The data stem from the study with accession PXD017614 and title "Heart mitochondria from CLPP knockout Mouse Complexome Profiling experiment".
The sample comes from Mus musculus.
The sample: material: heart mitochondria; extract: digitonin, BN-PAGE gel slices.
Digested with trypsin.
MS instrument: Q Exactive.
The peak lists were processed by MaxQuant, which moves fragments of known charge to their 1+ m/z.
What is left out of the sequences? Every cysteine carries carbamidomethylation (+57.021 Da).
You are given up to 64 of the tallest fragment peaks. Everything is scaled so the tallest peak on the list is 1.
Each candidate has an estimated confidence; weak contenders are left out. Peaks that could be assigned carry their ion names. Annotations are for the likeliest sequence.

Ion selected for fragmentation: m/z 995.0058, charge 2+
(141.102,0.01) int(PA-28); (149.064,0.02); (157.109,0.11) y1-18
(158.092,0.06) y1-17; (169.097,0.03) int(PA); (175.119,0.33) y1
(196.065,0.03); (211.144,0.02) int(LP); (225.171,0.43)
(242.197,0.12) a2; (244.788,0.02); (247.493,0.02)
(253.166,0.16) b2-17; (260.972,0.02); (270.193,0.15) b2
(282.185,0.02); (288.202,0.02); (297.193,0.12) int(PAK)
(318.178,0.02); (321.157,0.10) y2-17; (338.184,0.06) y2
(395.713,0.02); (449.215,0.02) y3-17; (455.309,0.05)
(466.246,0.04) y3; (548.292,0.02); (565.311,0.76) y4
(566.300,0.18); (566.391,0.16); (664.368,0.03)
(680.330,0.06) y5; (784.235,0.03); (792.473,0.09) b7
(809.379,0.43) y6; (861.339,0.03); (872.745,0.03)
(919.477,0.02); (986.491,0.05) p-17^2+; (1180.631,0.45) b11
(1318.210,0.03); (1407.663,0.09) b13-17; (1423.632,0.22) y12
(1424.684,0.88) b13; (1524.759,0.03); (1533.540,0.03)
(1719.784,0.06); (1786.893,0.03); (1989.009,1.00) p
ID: RLPAKPEVSSDEDVQYR [99%]
Elemental formula: C85H137N25O30; Calculated mass: 1987.9963 Da; Protein: Trifunctional enzyme subunit alpha, mitochondrial (Hadha, Q8BMS1); Termini: one end was not made by the enzyme